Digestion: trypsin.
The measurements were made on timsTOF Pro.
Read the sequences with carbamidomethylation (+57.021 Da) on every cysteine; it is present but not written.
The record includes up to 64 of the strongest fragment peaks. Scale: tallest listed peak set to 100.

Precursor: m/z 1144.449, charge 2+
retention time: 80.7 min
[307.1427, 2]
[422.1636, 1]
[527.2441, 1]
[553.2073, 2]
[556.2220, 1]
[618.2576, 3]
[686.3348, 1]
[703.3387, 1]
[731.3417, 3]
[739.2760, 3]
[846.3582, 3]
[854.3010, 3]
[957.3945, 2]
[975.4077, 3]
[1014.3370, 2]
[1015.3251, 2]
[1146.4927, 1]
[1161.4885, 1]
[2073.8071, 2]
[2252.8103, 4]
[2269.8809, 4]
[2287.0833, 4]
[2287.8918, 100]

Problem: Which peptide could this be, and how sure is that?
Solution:
* SQECLLDEWICDGEMDCK (prob. 99%)

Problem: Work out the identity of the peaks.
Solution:
m/z 307.14: y2
m/z 422.16: y3
m/z 553.21: y4
m/z 739.28: y6
m/z 854.30: y7
m/z 1014.34: y8
m/z 618.26: b5
m/z 731.34: b6
m/z 846.36: b7
m/z 975.41: b8
m/z 1161.49: b9
m/z 957.39: b8-H2O
m/z 703.34: a6
m/z 2287.89: precursor